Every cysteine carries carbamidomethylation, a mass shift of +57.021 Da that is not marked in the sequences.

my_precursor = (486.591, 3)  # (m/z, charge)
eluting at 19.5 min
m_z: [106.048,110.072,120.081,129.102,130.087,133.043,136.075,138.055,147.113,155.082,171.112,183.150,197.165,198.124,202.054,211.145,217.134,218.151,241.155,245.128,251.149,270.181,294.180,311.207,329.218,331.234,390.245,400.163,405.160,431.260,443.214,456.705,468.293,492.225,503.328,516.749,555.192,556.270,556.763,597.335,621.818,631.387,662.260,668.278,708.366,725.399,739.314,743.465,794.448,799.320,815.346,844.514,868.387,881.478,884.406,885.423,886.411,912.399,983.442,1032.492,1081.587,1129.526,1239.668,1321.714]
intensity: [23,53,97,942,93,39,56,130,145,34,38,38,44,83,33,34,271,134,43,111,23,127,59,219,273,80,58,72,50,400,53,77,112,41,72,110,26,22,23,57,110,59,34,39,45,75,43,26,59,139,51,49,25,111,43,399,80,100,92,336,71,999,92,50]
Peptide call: SKLPFCQEHLAK
Chance of being right: 99%
Other candidates: none
Chemical formula: C65H104N18O18S | Monoisotopic mass: 1456.7497 Da | Backbone bonds with an ion: 10 of 11 | Protein match: CENP-V/GFA domain-containing protein (SMACR_06573, A0A8S8ZSD7) | Position in protein: 119-130 | Species: Sordaria macrospora
Matched peaks:
- y1-18, 129.102
- y7, 885.423
- y8, 1032.492
- b3, 329.218
- PF-28 internal, 217.134
- b3-18, 311.207
- y1, 147.113
- PFCQEH internal, 799.320
- y2, 218.151
- y4, 468.293
- PF internal, 245.128
- y10(2+), 621.818
- y8(2+), 516.749
- imm F, 120.081
- y1-17, 130.087
- b2-18, 198.124
- y3, 331.234
- y6, 725.399
- y5, 597.335
- imm H, 110.072
- y7(2+), 443.214
- PFC internal, 405.160
- y6-17, 708.366
- imm C(cam), 133.043
- LP-28 internal, 183.150
- PFCQE internal, 662.260
- LP internal, 211.145
- HL internal, 251.149
- y9-17(2+), 556.763
- y9-18(2+), 556.270

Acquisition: The sample originates from Sordaria macrospora. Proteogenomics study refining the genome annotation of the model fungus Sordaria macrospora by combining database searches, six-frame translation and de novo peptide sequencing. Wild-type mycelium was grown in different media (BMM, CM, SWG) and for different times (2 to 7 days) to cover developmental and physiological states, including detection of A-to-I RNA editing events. Experimental condition: strain: R19027 (wild type); genotype: wild type; genome: PRJNA391581; material: mycelium; time: 7 days; medium: BMM liquid medium; method: trypsin digestion, pH 8. Cleaved with trypsin.